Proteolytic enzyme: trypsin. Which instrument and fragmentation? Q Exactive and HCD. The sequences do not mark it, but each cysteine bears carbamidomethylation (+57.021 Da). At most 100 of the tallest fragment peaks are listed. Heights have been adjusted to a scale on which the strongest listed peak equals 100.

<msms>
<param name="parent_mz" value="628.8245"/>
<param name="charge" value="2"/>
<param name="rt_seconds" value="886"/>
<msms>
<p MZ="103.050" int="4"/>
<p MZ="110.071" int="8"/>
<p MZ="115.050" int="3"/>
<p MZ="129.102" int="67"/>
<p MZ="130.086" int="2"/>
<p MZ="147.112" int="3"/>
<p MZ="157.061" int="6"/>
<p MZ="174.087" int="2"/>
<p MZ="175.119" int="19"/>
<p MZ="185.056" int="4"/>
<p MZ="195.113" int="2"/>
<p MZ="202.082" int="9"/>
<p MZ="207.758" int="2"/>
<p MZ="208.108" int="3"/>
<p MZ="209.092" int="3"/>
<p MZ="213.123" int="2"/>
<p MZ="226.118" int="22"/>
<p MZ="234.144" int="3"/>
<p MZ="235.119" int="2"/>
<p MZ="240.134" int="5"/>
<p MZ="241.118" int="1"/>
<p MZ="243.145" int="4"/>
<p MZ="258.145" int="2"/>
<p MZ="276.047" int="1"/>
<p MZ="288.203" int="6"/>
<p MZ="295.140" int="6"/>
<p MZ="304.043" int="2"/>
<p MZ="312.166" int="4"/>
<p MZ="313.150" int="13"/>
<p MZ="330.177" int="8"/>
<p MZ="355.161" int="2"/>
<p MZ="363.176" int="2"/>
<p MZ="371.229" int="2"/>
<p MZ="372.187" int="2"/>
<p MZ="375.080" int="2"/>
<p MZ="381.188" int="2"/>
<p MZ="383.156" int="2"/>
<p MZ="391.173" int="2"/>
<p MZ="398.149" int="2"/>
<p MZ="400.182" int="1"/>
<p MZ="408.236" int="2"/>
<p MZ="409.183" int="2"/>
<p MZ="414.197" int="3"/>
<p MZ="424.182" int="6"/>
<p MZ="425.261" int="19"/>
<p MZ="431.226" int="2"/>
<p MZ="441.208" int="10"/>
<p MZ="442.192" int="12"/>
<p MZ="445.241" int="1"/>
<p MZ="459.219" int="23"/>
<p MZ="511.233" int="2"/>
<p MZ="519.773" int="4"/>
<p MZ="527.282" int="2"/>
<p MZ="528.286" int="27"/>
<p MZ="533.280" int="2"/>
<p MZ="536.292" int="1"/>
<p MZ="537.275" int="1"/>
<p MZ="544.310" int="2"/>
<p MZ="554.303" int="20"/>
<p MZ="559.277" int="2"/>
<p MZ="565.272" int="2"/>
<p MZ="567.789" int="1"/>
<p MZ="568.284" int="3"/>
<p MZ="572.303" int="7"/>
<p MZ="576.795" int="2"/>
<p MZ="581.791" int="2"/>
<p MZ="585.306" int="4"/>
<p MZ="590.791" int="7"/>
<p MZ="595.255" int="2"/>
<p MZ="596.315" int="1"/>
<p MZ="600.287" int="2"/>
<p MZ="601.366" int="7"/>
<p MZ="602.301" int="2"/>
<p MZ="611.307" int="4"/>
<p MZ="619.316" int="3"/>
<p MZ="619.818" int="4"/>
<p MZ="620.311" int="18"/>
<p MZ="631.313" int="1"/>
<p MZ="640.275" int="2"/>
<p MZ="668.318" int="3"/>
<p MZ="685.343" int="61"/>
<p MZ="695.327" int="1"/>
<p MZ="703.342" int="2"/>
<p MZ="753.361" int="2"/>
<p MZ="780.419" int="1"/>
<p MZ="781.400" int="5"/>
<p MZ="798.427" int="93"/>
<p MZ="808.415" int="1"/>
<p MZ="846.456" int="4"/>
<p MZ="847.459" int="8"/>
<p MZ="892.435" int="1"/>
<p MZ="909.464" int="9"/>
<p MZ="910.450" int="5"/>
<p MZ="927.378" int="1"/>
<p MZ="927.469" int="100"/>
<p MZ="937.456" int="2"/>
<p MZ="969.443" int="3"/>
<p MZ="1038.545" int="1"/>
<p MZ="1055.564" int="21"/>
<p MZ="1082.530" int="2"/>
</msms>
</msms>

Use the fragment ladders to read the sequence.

The precursor at m/z 628.8245, charge 2+, has a neutral mass of 1255.634 Da.

y ladder from the C-terminus, baseline water + proton = 19.018:
y1 175.119: +156.101 = R
y2 288.203: +113.084 = L/I
y3 425.261: +137.058 = H
y4 554.303: +129.042 = E
y5 685.343: +131.040 = M
y6 798.427: +113.084 = L/I
y7 927.469: +129.042 = E
y8 1055.564: +128.095 = K
Step from the last y ion to MH+: 201.08 = a gap, perhaps N + S

The b ions, taken from the N-terminus, build up from a proton (1.007):
b2 202.082: +201.075 = a gap, perhaps N + S
b3 330.177: +128.095 = K
b4 459.219: +129.042 = E
b5 572.303: +113.084 = L/I
b6 703.342: +131.039 = M
b8 969.443: +266.101 = a gap, perhaps E + H
b9 1082.530: +113.087 = L/I
What is left from the last b ion to MH+ less water: 156.10 = R

These steps get as far as {201.075}KELMEHLR, leaving the gaps open. Mass does not tell L from I, so L stands for either.

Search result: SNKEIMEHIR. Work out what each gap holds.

Gap 201.075 -> SN (201.075)
Calculated mass 1255.634 Da; observed 1255.634 Da.

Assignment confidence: 99%
Interpreted peaks: 927.469 = y7+, 798.427 = y6+, 685.343 = y5+, 528.286 = y8++, 459.219 = b4+, 1055.564 = y8+, 554.303 = y4+, 175.119 = y1+, 425.261 = y3+, 620.311 = precursor-NH3++, 313.150 = b3-NH3+, 442.192 = b4-NH3+, 441.208 = b4-H2O+, 909.464 = y7-H2O+, 202.082 = b2+, 110.071 = imm(H), 330.177 = b3+, 572.303 = b5+, 288.203 = y2+, 240.134 = internal-KE-H2O, 910.450 = y7-NH3+, 781.400 = y6-NH3+, 619.818 = precursor-H2O++, 585.306 = y9++, 519.773 = y8-NH3++, 185.056 = b2-NH3+, 312.166 = b3-H2O+, 243.145 = internal-NK, 668.318 = y5-NH3+, 969.443 = b8+, 1082.530 = b9+, 408.236 = y3-NH3+, 258.145 = internal-KE, 174.087 = a2+, 511.233 = internal-IMEH, 703.342 = b6+, 371.229 = internal-KEI, 431.226 = a4+, 544.310 = a5+, 576.795 = y9-NH3++, 372.187 = internal-NKE, 398.149 = internal-MEH, 537.275 = y4-NH3+, 536.292 = y4-H2O+, 780.419 = y6-H2O+, 1038.545 = y8-NH3+